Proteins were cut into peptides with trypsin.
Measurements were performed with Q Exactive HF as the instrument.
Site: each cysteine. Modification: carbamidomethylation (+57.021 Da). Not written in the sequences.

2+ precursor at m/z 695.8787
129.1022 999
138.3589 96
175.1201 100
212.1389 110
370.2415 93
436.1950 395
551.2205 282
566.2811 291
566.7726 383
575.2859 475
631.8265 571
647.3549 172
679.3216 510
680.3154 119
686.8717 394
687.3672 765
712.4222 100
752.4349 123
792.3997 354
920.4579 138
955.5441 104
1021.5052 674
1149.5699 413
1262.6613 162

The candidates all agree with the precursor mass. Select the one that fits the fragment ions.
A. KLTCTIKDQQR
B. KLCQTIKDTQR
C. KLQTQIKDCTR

The answer is C, KLQTQIKDCTR.

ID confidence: 0.99
Peak assignments: 175.1201 = y1, 436.1950 = y3, 551.2205 = y4, 679.3216 = y5, 792.3997 = y6, 920.4579 = y7, 1021.5052 = y8, 1149.5699 = y9, 575.2859 = y9(2+), 1262.6613 = y10, 631.8265 = y10(2+), 370.2415 = b3, 712.4222 = b6, 955.5441 = b8, 566.2811 = y9-18(2+), 566.7726 = y9-17(2+), 686.8717 = parent-18(2+), 687.3672 = parent-17(2+)